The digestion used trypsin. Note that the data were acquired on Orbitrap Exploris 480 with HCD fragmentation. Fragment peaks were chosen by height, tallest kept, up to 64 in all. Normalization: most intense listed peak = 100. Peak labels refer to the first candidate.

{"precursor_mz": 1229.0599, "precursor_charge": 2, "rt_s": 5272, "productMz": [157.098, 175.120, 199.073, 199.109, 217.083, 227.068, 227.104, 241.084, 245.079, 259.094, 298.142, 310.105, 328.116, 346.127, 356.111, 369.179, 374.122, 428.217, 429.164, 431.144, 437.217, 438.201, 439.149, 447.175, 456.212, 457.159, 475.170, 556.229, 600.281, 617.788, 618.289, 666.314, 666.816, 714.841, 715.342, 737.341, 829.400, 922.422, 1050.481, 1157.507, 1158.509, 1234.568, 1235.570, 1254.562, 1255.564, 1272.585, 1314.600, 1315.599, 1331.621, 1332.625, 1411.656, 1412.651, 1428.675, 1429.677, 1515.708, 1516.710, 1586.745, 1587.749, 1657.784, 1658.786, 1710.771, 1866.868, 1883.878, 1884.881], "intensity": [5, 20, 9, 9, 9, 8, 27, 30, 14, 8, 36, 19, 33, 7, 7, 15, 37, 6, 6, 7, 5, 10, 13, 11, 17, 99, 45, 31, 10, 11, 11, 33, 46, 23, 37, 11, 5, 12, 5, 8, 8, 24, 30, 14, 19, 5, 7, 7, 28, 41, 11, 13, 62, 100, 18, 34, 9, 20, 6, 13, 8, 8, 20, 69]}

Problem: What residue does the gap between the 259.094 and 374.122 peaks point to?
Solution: The match is aspartate (D): gap 115.028, residue mass 115.027.

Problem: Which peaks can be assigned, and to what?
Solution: y(1) 175.12; y(3) 437.22; y(4) 600.28; y(5) 737.34; y(7) 922.42; y(8) 1050.48; y(10) 1234.57; y(11) 1331.62; y(11)^2 666.31; y(12) 1428.68; y(12)^2 714.84; y(13) 1515.71; y(14) 1586.75; y(15) 1657.78; y(15)^2 829.40; y(17) 1883.88; b(2) 259.09; b(3) 374.12; b(4) 475.17; y(11)-NH3 1314.60; y(12)-NH3 1411.66; y(17)-NH3 1866.87; b(2)-H2O 241.08; b(3)-H2O 356.11; b(4)-H2O 457.16; b(5)-H2O 556.23; a(3) 346.13; a(4) 447.18; internal-DT-H2O 199.07; internal-PE-CO 199.11; internal-DT 217.08; internal-ED-H2O 227.07; internal-PE 227.10; internal-ED 245.08; internal-PEA 298.14; internal-PEAA 369.18; internal-PEAAS 456.21; y(11)^2+i 666.82; y(12)^2+i 715.34; y(10)+i 1235.57; y(11)-NH3+i 1315.60; y(11)+i 1332.63; y(12)-NH3+i 1412.65; y(12)+i 1429.68

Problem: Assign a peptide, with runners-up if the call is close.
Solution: (+42.01)-SEDTVPEAASPPPSQGQHYFDR
Reliability: 99%